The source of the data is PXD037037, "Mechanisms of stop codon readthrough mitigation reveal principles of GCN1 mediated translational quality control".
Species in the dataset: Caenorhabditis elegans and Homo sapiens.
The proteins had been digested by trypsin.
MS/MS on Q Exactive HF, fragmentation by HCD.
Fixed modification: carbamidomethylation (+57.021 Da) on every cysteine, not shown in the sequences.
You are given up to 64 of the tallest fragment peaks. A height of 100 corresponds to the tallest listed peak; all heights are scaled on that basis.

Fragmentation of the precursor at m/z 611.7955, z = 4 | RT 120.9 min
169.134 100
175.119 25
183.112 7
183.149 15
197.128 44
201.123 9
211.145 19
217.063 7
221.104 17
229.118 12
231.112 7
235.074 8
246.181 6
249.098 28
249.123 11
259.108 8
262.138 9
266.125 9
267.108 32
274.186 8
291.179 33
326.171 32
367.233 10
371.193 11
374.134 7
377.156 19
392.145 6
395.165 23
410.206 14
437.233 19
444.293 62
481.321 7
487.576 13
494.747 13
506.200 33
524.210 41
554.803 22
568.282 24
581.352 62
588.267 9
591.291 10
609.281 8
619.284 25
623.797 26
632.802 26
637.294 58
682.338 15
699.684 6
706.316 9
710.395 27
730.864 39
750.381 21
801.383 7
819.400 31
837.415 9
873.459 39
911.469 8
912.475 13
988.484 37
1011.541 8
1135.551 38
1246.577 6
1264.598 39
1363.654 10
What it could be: {"EHQELLSM[Oxidation]PVEFDYEHGLVR": 0.99}
Mods: oxidation on M8; Chemical formula: C108H162N28O35S; Calculated mass: 2443.1478 Da; Mass error: +2.1 ppm; Intensity explained: 85%; Backbone bonds with an ion: 17 of 19; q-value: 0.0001; Species: Caenorhabditis elegans; Precursor neutral mass: 2443.153 Da; Residues the ladder does not order: E1-H2, G17-L18
Peak identities: 169.13: internal-PV-CO, 175.12: y1, 183.11: internal-LS-H2O, 197.13: internal-PV, 201.12: internal-LS, 217.06: internal-SM[Oxidation]-H2O, 229.12: internal-VE, 235.07: internal-SM[Oxidation], 249.10: b2-H2O, 266.13: internal-HQ, 267.11: b2, 274.19: y2, 291.18: y5++, 326.17: internal-PVE, 371.19: internal-QEL, 374.13: internal-EFD-H2O, 377.16: b3-H2O, 392.15: internal-EFD, 395.17: b3, 410.21: b7-H2O++, 437.23: y7++, 444.29: y4, 487.58: y12+++, 494.75: y8++, 506.20: b4-H2O, 524.21: b4, 568.28: y9++, 581.35: y5, 588.27: internal-PVEFD, 619.28: b5-H2O, 623.80: y10-H2O++, 632.80: y10++, 637.29: b5, 682.34: y11++, 710.40: y6, 730.86: y12++, 750.38: b6, 819.40: b7-H2O, 837.42: b7, 873.46: y7, 988.48: y8, 1135.55: y9, 1246.58: y10-H2O, 1264.60: y10, 1363.65: y11